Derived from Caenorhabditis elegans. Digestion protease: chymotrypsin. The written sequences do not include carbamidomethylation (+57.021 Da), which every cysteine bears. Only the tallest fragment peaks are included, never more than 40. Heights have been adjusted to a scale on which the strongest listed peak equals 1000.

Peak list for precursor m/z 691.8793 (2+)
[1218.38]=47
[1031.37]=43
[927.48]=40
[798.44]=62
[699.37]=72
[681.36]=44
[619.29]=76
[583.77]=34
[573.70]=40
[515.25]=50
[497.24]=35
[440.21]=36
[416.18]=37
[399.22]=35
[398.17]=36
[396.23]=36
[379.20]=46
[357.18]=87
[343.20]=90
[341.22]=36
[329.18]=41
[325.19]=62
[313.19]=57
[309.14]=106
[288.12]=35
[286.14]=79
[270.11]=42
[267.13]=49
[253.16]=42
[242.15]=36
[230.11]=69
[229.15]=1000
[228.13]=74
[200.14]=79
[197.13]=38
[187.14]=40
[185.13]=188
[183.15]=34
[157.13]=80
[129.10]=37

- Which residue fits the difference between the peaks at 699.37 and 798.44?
  The gap comes to 99.07. The residue that fits is valine (V), residue mass 99.07.

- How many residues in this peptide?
  13 residues long.

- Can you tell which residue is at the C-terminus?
  Leucine or isoleucine (L/I).

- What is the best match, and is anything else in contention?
  IAVDATQVEINPL
Probability: 99%
Also possible: none

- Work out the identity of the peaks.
  157.13 = a2; 185.13 = b2; 200.14 = int QV-28; 228.13 = int QV; 229.15 = y2; 230.11 = int TQ; 270.11 = int DAT-18; 286.14 = int AVD; 288.12 = int DAT; 325.19 = y3-18; 329.18 = int TQV; 343.20 = y3; 357.18 = int QVE; 399.22 = b4; 416.18 = int DATQ; 681.36 = b7-18; 699.37 = b7; 798.44 = b8; 927.48 = b9

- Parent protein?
  Succinate--CoA ligase [GDP-forming] subunit beta, mitochondrial (sucg-1, P53589), residues 217 to 229.

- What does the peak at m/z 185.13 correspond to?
  The signal at m/z 185.13 corresponds to b2, namely the first 2 residues (IA), charge 1+.

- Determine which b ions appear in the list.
  b2, b4, b7, b8 and b9.

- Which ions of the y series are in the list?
  y2 and y3.